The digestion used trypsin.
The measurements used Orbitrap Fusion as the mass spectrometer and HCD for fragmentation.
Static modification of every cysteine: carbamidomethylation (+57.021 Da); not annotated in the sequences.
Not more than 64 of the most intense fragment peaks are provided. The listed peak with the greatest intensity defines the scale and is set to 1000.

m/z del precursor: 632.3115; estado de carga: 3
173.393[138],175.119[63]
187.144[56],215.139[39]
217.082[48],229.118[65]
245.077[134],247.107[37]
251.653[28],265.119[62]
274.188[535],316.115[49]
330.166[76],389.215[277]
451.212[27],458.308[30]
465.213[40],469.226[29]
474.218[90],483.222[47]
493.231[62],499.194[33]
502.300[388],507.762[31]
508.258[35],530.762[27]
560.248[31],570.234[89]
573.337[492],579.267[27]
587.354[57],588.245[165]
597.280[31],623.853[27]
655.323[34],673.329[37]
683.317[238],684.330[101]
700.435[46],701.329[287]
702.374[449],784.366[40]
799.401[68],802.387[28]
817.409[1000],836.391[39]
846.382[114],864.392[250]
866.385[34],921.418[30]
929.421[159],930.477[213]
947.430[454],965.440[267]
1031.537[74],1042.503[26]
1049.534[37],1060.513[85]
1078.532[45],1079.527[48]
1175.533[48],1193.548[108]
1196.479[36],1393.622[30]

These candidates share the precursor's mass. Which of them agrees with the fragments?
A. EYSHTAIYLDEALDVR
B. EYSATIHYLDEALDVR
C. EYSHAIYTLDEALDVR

Answer: C, EYSHAIYTLDEALDVR.

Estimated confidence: confident
Fragment assignments: y1 175.119, y2 274.188, y3 389.215, y4 502.300, y4++ 251.653, y5 573.337, y6 702.374, y7 817.409, y8 930.477, y9 1031.537, b5 588.245, b6 701.329, b7 864.392, b8 965.440, b8++ 483.222, b9 1078.532, b10 1193.548, b10++ 597.280, b12 1393.622, y7-H2O 799.401, y9-NH3++ 507.762, b4-H2O 499.194, b5-H2O 570.234, b6-H2O 683.317, b7-H2O 846.382, b8-H2O 947.430, b8-H2O++ 474.218, b9-H2O 1060.513, b9-H2O++ 530.762, b10-H2O 1175.533, a2 265.119, a5 560.248, a6 673.329, a7 836.391, internal-TL-CO 187.144, internal-TL 215.139, internal-DE-CO 217.082, internal-LD 229.118, internal-DE 245.077, internal-DEA 316.115, internal-TLD 330.166, internal-YTLD 493.231, b9 13C 1079.527